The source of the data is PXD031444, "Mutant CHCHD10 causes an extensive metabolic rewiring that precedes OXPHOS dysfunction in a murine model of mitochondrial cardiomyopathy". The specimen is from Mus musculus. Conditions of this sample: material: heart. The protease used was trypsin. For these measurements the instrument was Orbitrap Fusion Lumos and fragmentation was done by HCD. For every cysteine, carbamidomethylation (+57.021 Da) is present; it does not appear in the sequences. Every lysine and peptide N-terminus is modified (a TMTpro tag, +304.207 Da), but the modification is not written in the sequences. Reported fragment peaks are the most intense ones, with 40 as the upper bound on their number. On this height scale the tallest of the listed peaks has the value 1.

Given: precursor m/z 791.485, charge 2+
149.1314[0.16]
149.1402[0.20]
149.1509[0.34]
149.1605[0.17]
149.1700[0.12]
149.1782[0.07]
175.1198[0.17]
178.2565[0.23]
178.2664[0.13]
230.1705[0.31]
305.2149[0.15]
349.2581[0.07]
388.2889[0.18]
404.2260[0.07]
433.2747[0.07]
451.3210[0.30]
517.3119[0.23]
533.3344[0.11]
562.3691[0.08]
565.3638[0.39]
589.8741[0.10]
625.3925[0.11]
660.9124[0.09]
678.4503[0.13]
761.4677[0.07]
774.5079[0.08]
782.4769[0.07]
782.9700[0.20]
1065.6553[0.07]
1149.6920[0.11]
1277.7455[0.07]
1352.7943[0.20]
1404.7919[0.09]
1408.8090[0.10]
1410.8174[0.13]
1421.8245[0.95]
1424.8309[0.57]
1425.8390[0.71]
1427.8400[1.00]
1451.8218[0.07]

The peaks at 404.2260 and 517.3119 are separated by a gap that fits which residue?
Taking the difference yields 113.0859, in agreement with leucine or isoleucine (L/I), residue mass 113.0841.

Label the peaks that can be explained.
175.1198 (y1+) | 404.2260 (y4+) | 517.3119 (y5+) | 1149.6920 (y8+) | 433.2747 (b1+) | 1065.6553 (b4+) | 533.3344 (b4++) | 589.8741 (b5++) | 625.3925 (b6++) | 660.9124 (b7++) | 782.4769 (prec-H2O++) | 782.9700 (prec-NH3++) | 305.2149 (intact tag)

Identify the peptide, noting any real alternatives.
QKAEIAASR (0.99)

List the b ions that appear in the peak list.
b1, b4, b5, b6 and b7.

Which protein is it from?
Junctophilin-2 (Jph2, Q9ET78), residues 376 to 384; the same sequence is also encoded elsewhere (other genes: 1).

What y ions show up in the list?
y1, y4, y5 and y8.